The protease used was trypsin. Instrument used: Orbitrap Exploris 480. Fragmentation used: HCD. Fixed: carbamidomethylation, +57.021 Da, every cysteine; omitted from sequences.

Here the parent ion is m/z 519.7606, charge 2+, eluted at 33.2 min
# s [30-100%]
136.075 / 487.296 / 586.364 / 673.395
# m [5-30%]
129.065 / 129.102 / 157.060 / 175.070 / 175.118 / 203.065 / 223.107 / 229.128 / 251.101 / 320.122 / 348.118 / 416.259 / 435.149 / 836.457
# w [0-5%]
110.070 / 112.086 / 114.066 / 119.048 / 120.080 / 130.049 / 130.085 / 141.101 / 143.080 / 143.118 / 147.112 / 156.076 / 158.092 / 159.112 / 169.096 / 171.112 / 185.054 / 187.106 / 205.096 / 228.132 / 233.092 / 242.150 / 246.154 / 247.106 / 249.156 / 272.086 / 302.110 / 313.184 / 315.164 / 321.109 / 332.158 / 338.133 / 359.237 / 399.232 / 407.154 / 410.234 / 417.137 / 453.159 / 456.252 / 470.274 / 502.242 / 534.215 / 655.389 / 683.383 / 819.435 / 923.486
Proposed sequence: N[+0.9840]SYSVAGLAR - high, 99%
PTMs: deamidation on N1; Monoisotopic mass: 1037.5142 Da; Intensity explained: 86%; Bonds covered: 9 of 9; Residues the ladder does not order: none
Ion assignments: 136.075 is immonium Y, 673.395 is y(7), 487.296 is y(5), 586.364 is y(6), 416.259 is y(4), 836.457 is y(8), 175.118 is y(1), 175.070 is a(2), 223.107 is int SY-CO, 203.065 is b(2), 435.149 is b(4)-H2O, 251.101 is int SY, 348.118 is b(3)-H2O, 129.065 is int AG, 229.128 is y(2)-NH3, 246.154 is y(2), 233.092 is int SY-H2O, 242.150 is int AGL, 359.237 is y(3), 470.274 is y(5)-NH3, 158.092 is y(1)-NH3, 655.389 is y(7)-H2O, 143.118 is int VA-CO, 185.054 is b(2)-H2O, 159.112 is int SV-CO, 399.232 is y(4)-NH3, 453.159 is b(4), 923.486 is y(9), 169.096 is int SV-H2O, 171.112 is int VA, 313.184 is int AGLA, 187.106 is int SV, 338.133 is a(3), 315.164 is int SVAG, 112.086 is immonium R-NH3, 819.435 is y(8)-NH3, 534.215 is b(5)-H2O, 228.132 is int VAG